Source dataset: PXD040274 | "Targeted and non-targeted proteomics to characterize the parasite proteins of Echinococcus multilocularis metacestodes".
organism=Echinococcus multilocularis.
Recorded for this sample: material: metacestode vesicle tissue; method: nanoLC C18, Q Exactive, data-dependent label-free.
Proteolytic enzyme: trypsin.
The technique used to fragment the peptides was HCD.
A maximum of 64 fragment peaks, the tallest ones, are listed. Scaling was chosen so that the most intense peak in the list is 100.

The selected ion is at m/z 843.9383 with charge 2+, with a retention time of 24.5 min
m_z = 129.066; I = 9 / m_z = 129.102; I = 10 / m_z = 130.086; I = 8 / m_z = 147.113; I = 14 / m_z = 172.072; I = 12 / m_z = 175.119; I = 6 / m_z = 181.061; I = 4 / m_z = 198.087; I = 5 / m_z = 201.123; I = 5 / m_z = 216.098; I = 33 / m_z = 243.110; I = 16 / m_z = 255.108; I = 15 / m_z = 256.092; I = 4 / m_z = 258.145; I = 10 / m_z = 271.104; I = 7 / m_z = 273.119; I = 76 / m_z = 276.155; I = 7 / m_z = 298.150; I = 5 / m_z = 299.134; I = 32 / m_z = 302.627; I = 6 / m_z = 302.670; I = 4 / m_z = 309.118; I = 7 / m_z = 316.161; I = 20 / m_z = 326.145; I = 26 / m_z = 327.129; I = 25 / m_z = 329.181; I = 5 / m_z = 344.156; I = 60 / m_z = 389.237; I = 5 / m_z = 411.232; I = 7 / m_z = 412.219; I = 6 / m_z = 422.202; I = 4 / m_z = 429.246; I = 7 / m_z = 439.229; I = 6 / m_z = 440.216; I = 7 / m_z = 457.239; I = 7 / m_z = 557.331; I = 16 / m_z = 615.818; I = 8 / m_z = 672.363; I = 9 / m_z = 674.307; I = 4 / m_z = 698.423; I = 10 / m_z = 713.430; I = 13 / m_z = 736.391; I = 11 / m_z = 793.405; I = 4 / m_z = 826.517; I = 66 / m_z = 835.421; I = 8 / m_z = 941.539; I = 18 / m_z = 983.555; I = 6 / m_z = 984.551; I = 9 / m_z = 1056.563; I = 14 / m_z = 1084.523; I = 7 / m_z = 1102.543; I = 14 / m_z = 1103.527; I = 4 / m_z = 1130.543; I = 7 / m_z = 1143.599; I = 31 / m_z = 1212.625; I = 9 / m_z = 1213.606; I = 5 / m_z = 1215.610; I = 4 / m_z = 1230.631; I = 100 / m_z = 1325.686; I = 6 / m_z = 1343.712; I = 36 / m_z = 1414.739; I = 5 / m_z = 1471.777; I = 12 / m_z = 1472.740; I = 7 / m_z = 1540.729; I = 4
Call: TNGAISSDDIRPALEK
Estimated probability: 99%
Alternative assignments: none
Theoretical neutral mass: 1685.8584 Da | Explained intensity: 84% | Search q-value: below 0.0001 | Taxon: Echinococcus multilocularis | Observed mass: 1685.862 Da | Residues whose order the peaks leave open: P12-A13
Interpreted peaks: 129.07: internal GA | 129.10: y1-H2O | 130.09: y1-NH3 | 147.11: y1 | 172.07: internal NG | 198.09: b2-H2O | 201.12: internal IS | 216.10: b2 | 243.11: internal NGA | 255.11: b3-H2O | 256.09: b3-NH3 | 258.15: y2-H2O | 273.12: b3 | 276.16: y2 | 316.16: a4 | 326.15: b4-H2O | 327.13: b4-NH3 | 329.18: internal GAIS | 344.16: b4 | 389.24: y3 | 429.25: a5 | 439.23: b5-H2O | 440.22: b5-NH3 | 457.24: b5 | 557.33: y5 | 615.82: y11++ | 672.36: y12++ | 713.43: y6 | 736.39: y14++ | 793.41: y15++ | 826.52: y7 | 835.42: parent-NH3++ | 941.54: y8 | 1056.56: y9 | 1102.54: a11 | 1130.54: b11 | 1143.60: y10 | 1212.63: y11-H2O | 1213.61: y11-NH3 | 1230.63: y11 | 1343.71: y12 | 1414.74: y13 | 1471.78: y14